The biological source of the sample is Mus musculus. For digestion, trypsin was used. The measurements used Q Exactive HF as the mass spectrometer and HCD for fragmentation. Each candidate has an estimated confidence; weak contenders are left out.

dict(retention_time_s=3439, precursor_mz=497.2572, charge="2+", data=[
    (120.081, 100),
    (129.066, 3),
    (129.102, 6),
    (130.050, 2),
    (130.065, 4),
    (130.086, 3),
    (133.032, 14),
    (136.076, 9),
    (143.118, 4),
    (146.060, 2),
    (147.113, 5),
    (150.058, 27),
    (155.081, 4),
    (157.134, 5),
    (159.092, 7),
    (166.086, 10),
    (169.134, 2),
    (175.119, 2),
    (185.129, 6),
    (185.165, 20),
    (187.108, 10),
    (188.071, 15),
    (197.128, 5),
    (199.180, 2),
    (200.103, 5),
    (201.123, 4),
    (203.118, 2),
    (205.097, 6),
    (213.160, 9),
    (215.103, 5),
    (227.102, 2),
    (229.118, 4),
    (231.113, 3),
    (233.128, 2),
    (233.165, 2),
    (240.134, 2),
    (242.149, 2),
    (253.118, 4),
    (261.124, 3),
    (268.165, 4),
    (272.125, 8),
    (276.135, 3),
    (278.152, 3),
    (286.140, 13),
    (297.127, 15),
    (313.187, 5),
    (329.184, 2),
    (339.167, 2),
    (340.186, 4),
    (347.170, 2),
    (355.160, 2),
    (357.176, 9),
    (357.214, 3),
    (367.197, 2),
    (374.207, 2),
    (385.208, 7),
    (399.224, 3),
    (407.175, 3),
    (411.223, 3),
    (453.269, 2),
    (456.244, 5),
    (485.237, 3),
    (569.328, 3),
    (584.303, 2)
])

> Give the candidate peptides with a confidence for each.
IVGDLAQFM, probability 0.98

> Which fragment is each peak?
120.081: imm. F
150.058: y1
157.134: internal-LA-CO
185.129: internal-LA
185.165: a2
200.103: internal-AQ
201.123: internal-DL-CO
213.160: b2
229.118: internal-DL
272.125: internal-VGD
276.135: internal-QF
286.140: internal-GDL
297.127: y2
313.187: internal-LAQ
347.170: internal-AQF
357.176: internal-GDLA
357.214: a4
367.197: b4-H2O
385.208: b4
407.175: y3-H2O
569.328: b6

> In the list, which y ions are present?
y1 and y2.

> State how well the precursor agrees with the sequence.
m/z (calc) = 497.2573; error = -0.3 ppm.

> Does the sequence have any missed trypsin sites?
Zero missed sites.

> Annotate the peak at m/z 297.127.
The ion y2 gives the peak at m/z 297.127; it corresponds to the last 2 residues (FM), charge 1+.